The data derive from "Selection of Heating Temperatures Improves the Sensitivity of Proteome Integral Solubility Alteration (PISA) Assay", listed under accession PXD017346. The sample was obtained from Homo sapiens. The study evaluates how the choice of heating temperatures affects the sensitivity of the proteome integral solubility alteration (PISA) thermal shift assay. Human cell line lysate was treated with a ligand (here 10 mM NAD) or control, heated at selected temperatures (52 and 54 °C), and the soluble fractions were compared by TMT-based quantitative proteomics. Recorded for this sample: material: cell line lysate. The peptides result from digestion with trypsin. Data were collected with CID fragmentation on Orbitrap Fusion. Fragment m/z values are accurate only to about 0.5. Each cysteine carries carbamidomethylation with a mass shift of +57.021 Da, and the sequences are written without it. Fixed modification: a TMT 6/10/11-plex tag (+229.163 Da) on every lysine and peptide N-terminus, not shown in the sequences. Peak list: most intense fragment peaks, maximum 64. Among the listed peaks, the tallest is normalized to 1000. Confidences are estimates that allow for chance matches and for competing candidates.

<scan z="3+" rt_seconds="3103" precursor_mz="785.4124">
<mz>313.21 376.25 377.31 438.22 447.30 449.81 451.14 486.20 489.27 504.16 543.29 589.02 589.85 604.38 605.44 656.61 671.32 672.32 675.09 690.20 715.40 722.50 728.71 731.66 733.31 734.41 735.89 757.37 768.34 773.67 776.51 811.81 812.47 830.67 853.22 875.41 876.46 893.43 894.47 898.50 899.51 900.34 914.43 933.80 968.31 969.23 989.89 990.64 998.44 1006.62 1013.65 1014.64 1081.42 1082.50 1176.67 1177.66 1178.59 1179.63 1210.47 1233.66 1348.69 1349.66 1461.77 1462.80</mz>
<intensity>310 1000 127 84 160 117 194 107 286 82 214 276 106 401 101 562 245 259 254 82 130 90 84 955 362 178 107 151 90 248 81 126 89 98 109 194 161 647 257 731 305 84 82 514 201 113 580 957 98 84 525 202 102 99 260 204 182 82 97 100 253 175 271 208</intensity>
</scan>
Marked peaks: 376.25 (y1), 489.27 (y2), 604.38 (y3), 733.31 (y4), 893.43 (y5), 447.30 (y5²⁺), 1006.62 (y6), 671.32 (y9²⁺), 728.71 (y10²⁺), 998.44 (y15²⁺), 543.29 (b3), 898.50 (b6), 1013.65 (b7), 1176.67 (b8), 589.02 (b8²⁺), 1233.66 (b9), 1348.69 (b10), 675.09 (b10²⁺), 1461.77 (b11), 731.66 (b11²⁺), 933.80 (b14²⁺), 989.89 (b15²⁺), 715.40 (y4-H2O), 875.41 (y5-H2O), 776.51 (y11-H2O²⁺), 722.50 (b11-H2O²⁺), 377.31 (y1 iso1), 605.44 (y3 iso1), 734.41 (y4 iso1), 894.47 (y5 iso1), 899.51 (b6 iso1), 1014.64 (b7 iso1), 1177.66 (b8 iso1), 1349.66 (b10 iso1), 1462.80 (b11 iso1)
Peptide call: EALIEIDYGDLCEDLK - 99%
Formula: C98[13C]8H170N20[15N]2O35S | Calculated mass: 2353.2129 Da | Error: +1.1 ppm | Bonds covered: 12 of 15 | Source protein: Structural maintenance of chromosomes protein 1A (SMC1A, Q14683) | Residues: 976-991 | Protein's organism: Homo sapiens | Stretches of unproven order: A2-L3, I4-I6